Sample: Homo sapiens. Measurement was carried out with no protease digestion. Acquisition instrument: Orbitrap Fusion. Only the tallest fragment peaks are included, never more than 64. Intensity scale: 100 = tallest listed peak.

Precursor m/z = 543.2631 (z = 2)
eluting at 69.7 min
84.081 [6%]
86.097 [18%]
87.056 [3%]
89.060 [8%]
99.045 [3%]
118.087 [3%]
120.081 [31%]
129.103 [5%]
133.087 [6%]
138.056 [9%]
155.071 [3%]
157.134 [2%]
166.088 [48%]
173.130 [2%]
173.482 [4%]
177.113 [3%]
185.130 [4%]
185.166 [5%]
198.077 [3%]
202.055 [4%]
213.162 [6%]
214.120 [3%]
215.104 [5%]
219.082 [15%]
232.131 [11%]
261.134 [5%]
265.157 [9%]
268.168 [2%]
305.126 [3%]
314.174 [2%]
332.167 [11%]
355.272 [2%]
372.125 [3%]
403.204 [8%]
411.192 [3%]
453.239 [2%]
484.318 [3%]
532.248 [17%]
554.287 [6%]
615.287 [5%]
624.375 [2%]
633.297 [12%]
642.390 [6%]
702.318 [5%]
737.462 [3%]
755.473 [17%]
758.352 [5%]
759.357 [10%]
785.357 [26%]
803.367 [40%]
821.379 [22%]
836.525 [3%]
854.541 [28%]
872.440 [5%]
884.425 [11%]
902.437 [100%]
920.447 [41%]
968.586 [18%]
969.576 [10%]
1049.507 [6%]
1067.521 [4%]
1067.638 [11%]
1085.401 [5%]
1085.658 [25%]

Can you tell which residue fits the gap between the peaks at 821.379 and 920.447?
Taking the difference yields 99.068, in agreement with valine (V), residue mass 99.068.

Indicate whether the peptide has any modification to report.
Yes, record oxidation on M2.

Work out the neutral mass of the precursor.
The neutral mass is 1084.512 Da, from (m/z − 1.00728) × 2.

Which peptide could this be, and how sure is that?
{"AM[Oxidation]LAETSTVF": "99%"}

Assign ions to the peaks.
immonium L/I = 86.10 | immonium F = 120.08 | LA-CO internal = 157.13 | y1 = 166.09 | LA internal = 185.13 | b2 = 219.08 | y2 = 265.16 | b3-CH4SO = 268.17 | LAE internal = 314.17 | b3 = 332.17 | b4 = 403.20 | y4 = 453.24 | b5 = 532.25 | y5 = 554.29 | b6-H2O = 615.29 | b6 = 633.30 | b7-H2O = 702.32 | b8-H2O = 803.37 | b8 = 821.38 | b9-H2O = 902.44 | b9 = 920.45